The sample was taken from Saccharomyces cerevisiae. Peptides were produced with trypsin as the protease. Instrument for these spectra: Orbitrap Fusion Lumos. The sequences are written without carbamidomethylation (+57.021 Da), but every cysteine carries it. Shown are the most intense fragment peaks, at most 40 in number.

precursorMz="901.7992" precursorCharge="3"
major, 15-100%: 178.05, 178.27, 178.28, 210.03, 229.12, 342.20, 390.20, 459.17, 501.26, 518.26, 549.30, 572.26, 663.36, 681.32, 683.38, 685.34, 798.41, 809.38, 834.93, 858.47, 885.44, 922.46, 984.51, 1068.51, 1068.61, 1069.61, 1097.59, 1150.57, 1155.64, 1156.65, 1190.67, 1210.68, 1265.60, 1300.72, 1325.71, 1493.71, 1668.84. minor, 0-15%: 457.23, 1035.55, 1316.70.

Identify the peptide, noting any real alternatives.
VANRELN[+0.9840]SVIIDLDDILQYQNEK
Match confidence: 95%
Other possibilities: none in contention

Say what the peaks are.
390.20 is y3; 518.26 is y4; 681.32 is y5; 809.38 is y6; 922.46 is y7; 1035.55 is y8; 1150.57 is y9; 1265.60 is y10; 1493.71 is y12; 683.38 is b6; 798.41 is b7; 885.44 is b8; 984.51 is b9; 1097.59 is b10; 549.30 is b10²⁺; 1210.68 is b11; 1325.71 is b12; 663.36 is b12²⁺; 1668.84 is b15; 834.93 is b15²⁺; 229.12 is int(LN[+0.9840]); 342.20 is int(IID); 457.23 is int(IDLD); 459.17 is int(DLDD)

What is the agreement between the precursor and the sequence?
Using the theoretical m/z of 901.7994, one obtains an error of -0.2 ppm.

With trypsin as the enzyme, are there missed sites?
n = 1; after R4.